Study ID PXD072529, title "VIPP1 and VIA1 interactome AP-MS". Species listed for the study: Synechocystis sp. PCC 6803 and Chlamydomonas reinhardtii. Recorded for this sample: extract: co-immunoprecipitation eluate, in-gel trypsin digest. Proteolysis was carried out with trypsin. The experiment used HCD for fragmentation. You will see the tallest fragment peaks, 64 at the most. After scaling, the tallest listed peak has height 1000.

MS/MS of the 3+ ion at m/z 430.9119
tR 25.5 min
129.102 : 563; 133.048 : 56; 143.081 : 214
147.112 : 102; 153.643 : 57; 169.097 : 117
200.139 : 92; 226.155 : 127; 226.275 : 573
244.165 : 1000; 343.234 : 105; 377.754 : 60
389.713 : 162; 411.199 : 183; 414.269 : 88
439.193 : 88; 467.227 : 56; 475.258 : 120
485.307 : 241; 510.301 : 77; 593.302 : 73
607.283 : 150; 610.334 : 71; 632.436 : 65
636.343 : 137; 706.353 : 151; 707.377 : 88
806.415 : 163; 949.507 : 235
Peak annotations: 129.102 -> y1-H2O, 143.081 -> b2, 147.112 -> y1, 169.097 -> int PA, 200.139 -> int AK, 226.155 -> y2-H2O, 244.165 -> y2, 343.234 -> y3, 414.269 -> y4, 475.258 -> y11 2+, 485.307 -> y5, 510.301 -> b6, 806.415 -> b10, 949.507 -> y11
Matches:
- AAAKPAAD[Dehydrated]GAAAVPK	85%
Modified residues: dehydration on D8
Molecular formula: C57H95N17O17
Precursor error: +3.6 ppm
Bond coverage: 8 of 14
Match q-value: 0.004
Source protein: tRNA-binding domain-containing protein (CHLRE_03g145967v5, A0A2K3DVD7)
Residues: 201-215
Organism: Chlamydomonas reinhardtii